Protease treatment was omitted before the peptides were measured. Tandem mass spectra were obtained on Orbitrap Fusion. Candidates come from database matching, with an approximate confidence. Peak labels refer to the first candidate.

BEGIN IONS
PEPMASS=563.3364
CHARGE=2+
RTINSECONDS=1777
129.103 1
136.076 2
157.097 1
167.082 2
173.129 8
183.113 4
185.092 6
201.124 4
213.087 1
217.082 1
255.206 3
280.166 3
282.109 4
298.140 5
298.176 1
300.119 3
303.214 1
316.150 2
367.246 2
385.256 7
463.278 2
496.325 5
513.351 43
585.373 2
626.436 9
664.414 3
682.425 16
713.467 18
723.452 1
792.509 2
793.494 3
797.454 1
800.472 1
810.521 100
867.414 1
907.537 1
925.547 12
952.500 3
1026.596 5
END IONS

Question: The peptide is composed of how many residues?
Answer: The peptide is 10 residues long.

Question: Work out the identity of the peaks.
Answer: [(303.21, "y2"), (513.35, "y4"), (626.44, "y5"), (713.47, "y6"), (810.52, "y7"), (925.55, "y8"), (463.28, "y8++"), (1026.60, "y9"), (201.12, "b2"), (316.15, "b3"), (129.10, "y1-H2O"), (496.33, "y4-NH3"), (792.51, "y7-H2O"), (793.49, "y7-NH3"), (907.54, "y8-H2O"), (183.11, "b2-H2O"), (298.14, "b3-H2O"), (173.13, "a2"), (157.10, "int. PS-CO"), (167.08, "int. PS-H2O"), (185.09, "int. PS"), (213.09, "int. DP"), (217.08, "int. TD"), (280.17, "int. PSI-H2O"), (282.11, "int. DPS-H2O"), (298.18, "int. PSI"), (300.12, "int. DPS"), (367.25, "int. PIR"), (664.41, "int. PSIPIR")]

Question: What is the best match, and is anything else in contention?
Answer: VTDPSIPIRK
Estimated confidence: 99%

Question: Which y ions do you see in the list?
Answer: y2, y4, y5, y6, y7, y8 and y9.